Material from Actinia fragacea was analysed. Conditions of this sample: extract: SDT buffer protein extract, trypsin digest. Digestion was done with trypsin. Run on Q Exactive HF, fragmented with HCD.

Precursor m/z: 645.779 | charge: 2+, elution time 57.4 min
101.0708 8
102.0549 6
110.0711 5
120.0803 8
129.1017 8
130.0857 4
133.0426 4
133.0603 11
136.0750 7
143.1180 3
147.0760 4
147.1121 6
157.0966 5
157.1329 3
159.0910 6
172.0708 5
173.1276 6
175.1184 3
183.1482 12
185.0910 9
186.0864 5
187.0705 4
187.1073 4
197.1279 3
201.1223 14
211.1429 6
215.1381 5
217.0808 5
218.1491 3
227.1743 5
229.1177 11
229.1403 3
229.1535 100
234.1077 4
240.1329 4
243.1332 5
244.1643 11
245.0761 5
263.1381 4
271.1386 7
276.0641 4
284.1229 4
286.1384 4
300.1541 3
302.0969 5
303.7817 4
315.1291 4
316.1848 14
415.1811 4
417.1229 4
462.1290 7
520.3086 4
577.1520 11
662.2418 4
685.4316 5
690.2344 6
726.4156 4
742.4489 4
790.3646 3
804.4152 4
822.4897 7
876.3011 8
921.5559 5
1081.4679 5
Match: C[+57.0215]DGEDLADVSPI, 0.99
Elemental formula: C52H83N13O23S; Theoretical neutral mass: 1289.5445 Da; Share of listed intensity explained: 41%; Bond coverage: 7 of 11; Source protein: phosphoenolpyruvate carboxykinase (GTP) (LOC116303070, A0A6P8IMW7); Residues: 565-576; Termini: one end was not made by the enzyme; Order not shown by the fragments: C1-D2, G3-E4, A7-D8, P11-I12
Peaks accounted for:
  102.0549 Imm-E
  133.0426 a1
  211.1429 y2-18
  229.1535 y2
  276.0641 b2
  286.1384 internal ADV
  300.1541 internal DLA
  302.0969 internal DGE
  316.1848 y3
  415.1811 internal GEDL
  417.1229 internal DGED
  462.1290 b4
  577.1520 b5
  662.2418 a6
  690.2344 b6
  876.3011 b8